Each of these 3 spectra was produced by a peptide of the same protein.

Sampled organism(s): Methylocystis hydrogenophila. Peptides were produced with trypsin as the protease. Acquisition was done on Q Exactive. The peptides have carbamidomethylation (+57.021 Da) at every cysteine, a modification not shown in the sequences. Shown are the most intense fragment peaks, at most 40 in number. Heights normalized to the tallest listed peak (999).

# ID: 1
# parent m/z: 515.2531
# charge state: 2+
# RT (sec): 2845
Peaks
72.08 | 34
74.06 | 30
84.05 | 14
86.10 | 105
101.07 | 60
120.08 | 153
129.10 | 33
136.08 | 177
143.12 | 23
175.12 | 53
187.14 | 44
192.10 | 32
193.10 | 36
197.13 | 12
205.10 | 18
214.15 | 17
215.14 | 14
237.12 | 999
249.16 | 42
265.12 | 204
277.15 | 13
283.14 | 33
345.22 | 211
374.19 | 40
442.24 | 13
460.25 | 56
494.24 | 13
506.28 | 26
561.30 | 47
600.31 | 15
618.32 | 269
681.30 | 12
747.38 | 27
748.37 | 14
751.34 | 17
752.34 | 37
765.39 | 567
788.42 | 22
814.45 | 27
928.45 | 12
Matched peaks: {"a2": 237.12, "y7": 765.39, "y6": 618.32, "y3": 345.22, "b2": 265.12, "imm. Y": 136.08, "imm. F": 120.08, "imm. L/I": 86.10, "y4": 460.25, "y1": 175.12, "y5": 561.30, "y7-H2O 2+": 374.19, "a1": 74.06, "y7-H2O": 747.38, "int FG": 205.10, "y6-H2O": 600.31, "y4-H2O": 442.24, "y8": 928.45}
Peptide matches: {"TYFGTDGIR": 0.99}

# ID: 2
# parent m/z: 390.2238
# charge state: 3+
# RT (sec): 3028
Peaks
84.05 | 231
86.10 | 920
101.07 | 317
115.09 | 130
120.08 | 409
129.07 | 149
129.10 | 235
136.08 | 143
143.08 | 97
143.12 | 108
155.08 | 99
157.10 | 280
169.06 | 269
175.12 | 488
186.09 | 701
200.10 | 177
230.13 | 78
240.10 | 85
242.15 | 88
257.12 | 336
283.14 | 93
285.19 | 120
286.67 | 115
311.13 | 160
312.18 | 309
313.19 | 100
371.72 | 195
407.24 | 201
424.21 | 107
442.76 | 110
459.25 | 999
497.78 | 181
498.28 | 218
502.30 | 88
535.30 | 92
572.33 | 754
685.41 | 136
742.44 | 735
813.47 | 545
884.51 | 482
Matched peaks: {"y3": 459.25, "imm. L/I": 86.10, "y4": 572.33, "y6": 742.44, "int GQ": 186.09, "y7": 813.47, "y1": 175.12, "y8": 884.51, "imm. F": 120.08, "int GQA": 257.12, "imm. Q": 101.07, "y2": 312.18, "b2": 157.10, "a2": 129.10, "imm. Q-NH3": 84.05, "y9-NH3 2+": 498.28, "y7 2+": 407.24, "y6 2+": 371.72, "b10 2+": 497.78, "int QA": 200.10, "int AG": 129.07, "y5": 685.41, "int AA-CO": 115.09, "y4 2+": 286.67, "y8 2+": 442.76, "int AAGL": 313.19, "int AA": 143.08, "y10 2+": 535.30, "int AGL": 242.15, "y3 2+": 230.13}
Peptide matches: {"VGQAAGLIFHR": 0.99}

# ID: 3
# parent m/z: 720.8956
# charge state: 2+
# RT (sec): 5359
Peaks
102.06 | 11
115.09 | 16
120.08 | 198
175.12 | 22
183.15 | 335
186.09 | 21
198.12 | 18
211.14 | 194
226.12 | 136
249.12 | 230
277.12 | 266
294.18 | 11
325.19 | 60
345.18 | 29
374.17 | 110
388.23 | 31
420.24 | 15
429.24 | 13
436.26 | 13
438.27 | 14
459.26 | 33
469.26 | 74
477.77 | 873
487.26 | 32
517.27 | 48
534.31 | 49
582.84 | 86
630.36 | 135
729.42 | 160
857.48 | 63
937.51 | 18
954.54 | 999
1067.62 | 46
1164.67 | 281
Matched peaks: {"y8": 954.54, "y8 2+": 477.77, "int PL-CO": 183.15, "y10": 1164.67, "b2": 277.12, "a2": 249.12, "imm. F": 120.08, "int PL": 211.14, "y6": 729.42, "int PQ": 226.12, "y5": 630.36, "b3": 374.17, "y10 2+": 582.84, "y8-NH3 2+": 469.26, "y7": 857.48, "int PQV": 325.19, "y9 2+": 534.31, "y4": 517.27, "y9": 1067.62, "a4": 459.26, "b4": 487.26, "y3": 388.23, "y1": 175.12, "int PQ-CO": 198.12, "y8-NH3": 937.51, "y7-H2O 2+": 420.24, "int LPQV": 438.27, "int PLPQ": 436.26, "y7 2+": 429.24, "imm. E": 102.06}
Peptide matches: {"FEPLPQVLENVR": 0.99}

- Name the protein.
  Phosphoglucosamine mutase (glmM, A0ABX6EL20, Methylocystis rosea).

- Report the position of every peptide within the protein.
  TYFGTDGIR (4-12), VGQAAGLIFHR (27-37), FEPLPQVLENVR (368-379).

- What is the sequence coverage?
  32/448 residues (7%).